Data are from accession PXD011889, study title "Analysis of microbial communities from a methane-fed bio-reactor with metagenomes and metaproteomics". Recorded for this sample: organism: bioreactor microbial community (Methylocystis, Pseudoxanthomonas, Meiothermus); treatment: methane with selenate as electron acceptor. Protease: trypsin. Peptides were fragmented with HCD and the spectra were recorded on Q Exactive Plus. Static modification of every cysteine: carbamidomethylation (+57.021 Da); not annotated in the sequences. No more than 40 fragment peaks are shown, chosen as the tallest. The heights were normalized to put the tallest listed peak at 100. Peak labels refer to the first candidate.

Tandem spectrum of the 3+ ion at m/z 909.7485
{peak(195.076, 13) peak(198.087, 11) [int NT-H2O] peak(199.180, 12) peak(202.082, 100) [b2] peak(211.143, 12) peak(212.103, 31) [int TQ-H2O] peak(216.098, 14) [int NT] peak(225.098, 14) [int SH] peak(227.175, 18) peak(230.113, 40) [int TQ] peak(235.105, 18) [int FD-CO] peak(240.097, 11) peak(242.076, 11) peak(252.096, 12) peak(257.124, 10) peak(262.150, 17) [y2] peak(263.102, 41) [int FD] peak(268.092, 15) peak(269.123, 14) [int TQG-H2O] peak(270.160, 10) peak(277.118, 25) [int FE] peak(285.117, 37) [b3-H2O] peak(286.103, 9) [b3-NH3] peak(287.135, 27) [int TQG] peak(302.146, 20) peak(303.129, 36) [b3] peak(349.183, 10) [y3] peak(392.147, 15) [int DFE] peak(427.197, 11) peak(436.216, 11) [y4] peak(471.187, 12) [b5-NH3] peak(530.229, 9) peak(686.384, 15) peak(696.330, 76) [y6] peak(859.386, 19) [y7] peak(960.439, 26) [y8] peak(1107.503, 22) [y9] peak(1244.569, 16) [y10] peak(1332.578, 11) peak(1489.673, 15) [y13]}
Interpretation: SNTQGVFDFELSASHFTYPYSSSR
ID confidence: probable
Other possibilities: none
Modified residues: none | Elemental formula: C122H171N31O41 | Theoretical neutral mass: 2726.2249 Da | Matched intensity: 78% | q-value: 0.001 | Residues whose order the peaks leave open: S1-N2, Q4-L11, S12-S14, P19-Y20, S23-R24